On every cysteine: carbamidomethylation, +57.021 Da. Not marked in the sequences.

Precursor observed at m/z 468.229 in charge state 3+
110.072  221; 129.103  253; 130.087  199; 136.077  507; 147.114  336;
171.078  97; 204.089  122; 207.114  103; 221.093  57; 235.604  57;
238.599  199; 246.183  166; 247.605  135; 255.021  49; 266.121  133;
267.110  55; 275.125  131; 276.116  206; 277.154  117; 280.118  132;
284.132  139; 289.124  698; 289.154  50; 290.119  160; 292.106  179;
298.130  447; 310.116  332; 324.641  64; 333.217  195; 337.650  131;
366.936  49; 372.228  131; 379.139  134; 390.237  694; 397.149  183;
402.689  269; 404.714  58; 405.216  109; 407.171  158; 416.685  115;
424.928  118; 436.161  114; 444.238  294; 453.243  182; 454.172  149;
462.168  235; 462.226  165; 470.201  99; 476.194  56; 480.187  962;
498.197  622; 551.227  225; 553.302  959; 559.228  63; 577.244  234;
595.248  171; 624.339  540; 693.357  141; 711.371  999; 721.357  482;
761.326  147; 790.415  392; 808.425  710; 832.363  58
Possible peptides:
  GDHSTPPSAYGSVK, probability 99%
Chemical formula: C60H91N17O22
Theoretical neutral mass: 1401.6525 Da
Backbone bonds with an ion: 11 of 13
Order taken from the database: G1-H3
Marked peaks:
  711.371 y7+
  480.187 b5-H2O+
  553.302 y5+
  808.425 y8+
  289.124 b6-H2O++
  390.237 y4+
  498.197 b5+
  624.339 y6+
  136.077 imm. Y
  298.130 b6++
  790.415 y8-H2O+
  147.114 y1+
  310.116 b3+
  444.238 y9-H2O++
  129.103 y1-H2O+
  577.244 b6-H2O+
  110.072 imm. H
  130.087 y1-NH3+
  333.217 y3+
  397.149 b4+
  453.243 y9++
  292.106 b3-H2O+
  595.248 b6+
  246.183 y2+
  462.226 p-H2O+++
  761.326 b8-H2O+
  693.357 y7-H2O+
  379.139 b4-H2O+
  372.228 y4-H2O+
  337.650 b7-H2O++
  277.154 y5++
  416.685 b9-H2O++
  470.201 a5+
  404.714 y8++
  832.363 b9-H2O+
  221.093 internal YG

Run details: In terms of species, the sample is from Homo sapiens. How were the ions fragmented? By HCD.